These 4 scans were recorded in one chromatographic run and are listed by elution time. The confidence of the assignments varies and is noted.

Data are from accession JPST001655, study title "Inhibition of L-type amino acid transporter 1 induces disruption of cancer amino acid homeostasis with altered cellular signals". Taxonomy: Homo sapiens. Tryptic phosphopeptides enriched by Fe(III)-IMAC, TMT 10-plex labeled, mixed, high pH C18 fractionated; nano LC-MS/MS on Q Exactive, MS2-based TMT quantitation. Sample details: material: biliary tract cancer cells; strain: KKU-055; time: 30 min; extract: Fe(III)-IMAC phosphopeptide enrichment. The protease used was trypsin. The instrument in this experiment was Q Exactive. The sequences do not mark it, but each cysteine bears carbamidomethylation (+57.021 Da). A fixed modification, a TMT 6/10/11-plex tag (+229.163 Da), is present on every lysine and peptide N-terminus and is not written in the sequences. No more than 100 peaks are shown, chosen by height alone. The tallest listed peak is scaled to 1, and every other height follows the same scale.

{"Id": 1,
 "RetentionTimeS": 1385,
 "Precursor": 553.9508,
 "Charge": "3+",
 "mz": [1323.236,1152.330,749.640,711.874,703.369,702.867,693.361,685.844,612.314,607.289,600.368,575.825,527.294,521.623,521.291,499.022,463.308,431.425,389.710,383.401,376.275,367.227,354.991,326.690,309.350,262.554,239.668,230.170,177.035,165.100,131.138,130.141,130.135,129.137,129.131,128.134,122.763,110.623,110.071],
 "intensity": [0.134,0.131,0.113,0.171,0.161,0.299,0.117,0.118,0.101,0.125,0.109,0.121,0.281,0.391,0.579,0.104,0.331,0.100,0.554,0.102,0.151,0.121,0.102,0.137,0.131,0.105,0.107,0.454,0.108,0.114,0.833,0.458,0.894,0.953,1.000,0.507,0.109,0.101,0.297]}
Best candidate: HERGS(+79.97)PSHSK
Probability correct: 98%
Lower-ranked matches: none found
Elemental formula: C61[13C]8H113N20[15N]2O23P
Calculated mass: 1658.8296 Da
Matched intensity: 72%
Measured neutral mass: 1658.831 Da
Labelled peaks: 110.071 is immonium H | 128.134 is tag reporter | 129.131 is tag reporter | 129.137 is tag reporter | 130.135 is tag reporter | 130.141 is tag reporter | 131.138 is tag reporter | 230.170 is intact tag | 326.690 is b3 2+ | 367.227 is b1 | 376.275 is y1 | 389.710 is b5-H3PO4 2+ | 463.308 is y2 | 521.291 is precursor-H3PO4 3+ | 521.623 is precursor-H3PO4 3+ M+1 | 600.368 is y3

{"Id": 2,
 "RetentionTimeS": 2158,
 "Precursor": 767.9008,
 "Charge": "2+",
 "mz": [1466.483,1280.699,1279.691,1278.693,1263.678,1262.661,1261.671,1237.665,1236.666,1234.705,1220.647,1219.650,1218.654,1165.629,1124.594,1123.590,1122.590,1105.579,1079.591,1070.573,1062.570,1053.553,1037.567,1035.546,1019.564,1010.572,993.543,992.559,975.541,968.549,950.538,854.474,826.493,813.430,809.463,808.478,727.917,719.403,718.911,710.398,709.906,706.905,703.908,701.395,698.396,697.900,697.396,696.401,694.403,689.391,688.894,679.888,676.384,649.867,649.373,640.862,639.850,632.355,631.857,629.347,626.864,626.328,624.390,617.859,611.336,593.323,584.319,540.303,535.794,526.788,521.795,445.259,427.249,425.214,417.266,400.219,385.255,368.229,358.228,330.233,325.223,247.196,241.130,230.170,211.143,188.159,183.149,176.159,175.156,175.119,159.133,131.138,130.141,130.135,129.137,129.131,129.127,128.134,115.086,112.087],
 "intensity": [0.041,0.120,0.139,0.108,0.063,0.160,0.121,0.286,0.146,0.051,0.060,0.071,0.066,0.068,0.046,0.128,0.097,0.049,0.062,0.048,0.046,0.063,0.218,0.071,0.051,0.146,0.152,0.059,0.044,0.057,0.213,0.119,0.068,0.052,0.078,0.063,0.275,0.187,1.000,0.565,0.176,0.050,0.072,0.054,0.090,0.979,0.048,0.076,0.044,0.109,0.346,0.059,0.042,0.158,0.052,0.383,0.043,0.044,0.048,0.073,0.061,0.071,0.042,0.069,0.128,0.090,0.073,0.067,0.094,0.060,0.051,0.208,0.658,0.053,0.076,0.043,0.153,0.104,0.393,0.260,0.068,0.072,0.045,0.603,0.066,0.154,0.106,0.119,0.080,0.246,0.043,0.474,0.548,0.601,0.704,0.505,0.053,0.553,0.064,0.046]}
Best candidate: QS(+79.97)PSPSTRPIR
Probability correct: 75%
Lower-ranked matches: QSPSPST(+79.97)RPIR (prob. 15%); QSPS(+79.97)PSTRPIR (prob. 10%)
These differ only in where the modification sits.
Measured neutral mass: 1533.787 Da
Labelled peaks, assuming the first: 112.087 is immonium R-NH3 | 128.134 is tag reporter | 129.127 is tag reporter | 129.131 is tag reporter | 129.137 is tag reporter | 130.135 is tag reporter | 130.141 is tag reporter | 131.138 is tag reporter | 175.119 is y1 | 230.170 is intact tag | 330.233 is a1 | 358.228 is b1 | 368.229 is y3-NH3 | 385.255 is y3 | 427.249 is b2-H3PO4 | 526.788 is b8-H3PO4 2+ | 540.303 is y10-H3PO4 2+ | 611.336 is b4-H3PO4 | 624.390 is y5-H2O | 626.328 is int PSPSTR | 631.857 is b10-H3PO4 2+ | 632.355 is b10-H3PO4 2+ M+1 | 718.911 is precursor-H3PO4 2+ | 808.478 is y7-H2O | 809.463 is y7-NH3 | 826.493 is y7 | 992.559 is y9-H2O | 993.543 is y9-NH3 | 1010.572 is y9 | 1079.591 is y10-H3PO4

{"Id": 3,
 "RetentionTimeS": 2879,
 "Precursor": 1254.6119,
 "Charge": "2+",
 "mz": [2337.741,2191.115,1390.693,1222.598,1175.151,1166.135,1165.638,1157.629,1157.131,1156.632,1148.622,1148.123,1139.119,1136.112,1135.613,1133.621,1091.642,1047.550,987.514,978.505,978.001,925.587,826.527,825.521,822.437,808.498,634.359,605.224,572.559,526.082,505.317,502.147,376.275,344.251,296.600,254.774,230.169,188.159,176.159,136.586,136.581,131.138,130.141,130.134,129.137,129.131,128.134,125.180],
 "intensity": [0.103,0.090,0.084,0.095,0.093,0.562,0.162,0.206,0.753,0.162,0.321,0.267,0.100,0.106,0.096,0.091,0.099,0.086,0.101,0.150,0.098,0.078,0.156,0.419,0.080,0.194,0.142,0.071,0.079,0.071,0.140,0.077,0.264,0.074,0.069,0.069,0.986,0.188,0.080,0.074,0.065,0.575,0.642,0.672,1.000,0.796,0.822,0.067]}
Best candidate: RSRLT(+79.97)PVS(+79.97)PESSSTEEK
Probability correct: 50%
Lower-ranked matches: RSRLT(+79.97)PVSPESS(+79.97)STEEK (prob. 15%); RS(+79.97)RLTPVS(+79.97)PESSSTEEK (prob. 5%); RSRLT(+79.97)PVSPES(+79.97)SSTEEK (prob. 5%); another sequence or form (prob. 25%)
These differ only in where the modification sits.
Measured neutral mass: 2507.209 Da
Labelled peaks, assuming the first: 128.134 is tag reporter | 129.131 is tag reporter | 129.137 is tag reporter | 130.134 is tag reporter | 130.141 is tag reporter | 131.138 is tag reporter | 230.169 is intact tag | 376.275 is y1 | 505.317 is y2 | 634.359 is y3 | 822.437 is y5 | 825.521 is b5-H3PO4 | 826.527 is b5-H3PO4 M+1 | 1222.598 is y9 | 1390.693 is y11-H3PO4

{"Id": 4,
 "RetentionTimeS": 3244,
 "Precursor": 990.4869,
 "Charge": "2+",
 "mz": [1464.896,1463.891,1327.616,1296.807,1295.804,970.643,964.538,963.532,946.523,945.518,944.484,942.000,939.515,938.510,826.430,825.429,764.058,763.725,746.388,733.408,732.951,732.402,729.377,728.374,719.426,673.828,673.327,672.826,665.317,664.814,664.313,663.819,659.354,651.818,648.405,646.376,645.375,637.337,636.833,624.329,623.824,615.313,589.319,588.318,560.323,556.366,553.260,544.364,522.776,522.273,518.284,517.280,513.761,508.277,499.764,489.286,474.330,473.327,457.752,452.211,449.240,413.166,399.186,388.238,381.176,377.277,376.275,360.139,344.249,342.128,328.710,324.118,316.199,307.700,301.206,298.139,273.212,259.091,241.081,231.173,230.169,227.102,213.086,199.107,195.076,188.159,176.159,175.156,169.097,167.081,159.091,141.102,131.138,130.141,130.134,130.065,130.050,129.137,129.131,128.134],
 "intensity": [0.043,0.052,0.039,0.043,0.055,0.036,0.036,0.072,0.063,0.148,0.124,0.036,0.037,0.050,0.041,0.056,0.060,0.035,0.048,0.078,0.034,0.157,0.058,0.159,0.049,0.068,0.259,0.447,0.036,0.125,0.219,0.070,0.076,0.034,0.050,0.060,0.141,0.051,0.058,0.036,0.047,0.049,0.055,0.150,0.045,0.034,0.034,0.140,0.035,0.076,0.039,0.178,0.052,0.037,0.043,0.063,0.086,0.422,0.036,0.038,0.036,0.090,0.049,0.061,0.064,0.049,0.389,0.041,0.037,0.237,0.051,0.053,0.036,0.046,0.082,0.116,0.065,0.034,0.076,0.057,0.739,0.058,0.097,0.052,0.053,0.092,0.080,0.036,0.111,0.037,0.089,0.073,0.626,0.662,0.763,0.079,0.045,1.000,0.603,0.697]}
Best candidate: ASEAAS(+79.97)PLPDSPGDK
Probability correct: 99%
Lower-ranked matches: none found
Elemental formula: C76[13C]8H137N18[15N]2O32P
Calculated mass: 1978.9654 Da
Matched intensity: 58%
Measured neutral mass: 1978.959 Da
Labelled peaks: 128.134 is tag reporter | 129.131 is tag reporter | 129.137 is tag reporter | 130.134 is tag reporter | 130.141 is tag reporter | 131.138 is tag reporter | 230.169 is intact tag | 231.173 is intact tag M+1 | 273.212 is a1 | 301.206 is b1 | 376.275 is y1 | 377.277 is y1 M+1 | 388.238 is b2 | 489.286 is a3 | 517.280 is b3 | 518.284 is b3 M+1 | 560.323 is a4 | 588.318 is b4 | 589.319 is b4 M+1 | 645.375 is y4 | 646.376 is y4 M+1 | 659.354 is b5 | 728.374 is b6-H3PO4 | 729.377 is b6-H3PO4 M+1 | 732.402 is y5 | 733.408 is y5 M+1 | 825.429 is b7-H3PO4 | 826.430 is b7-H3PO4 M+1 | 938.510 is b8-H3PO4 | 939.515 is b8-H3PO4 M+1 | 944.484 is y7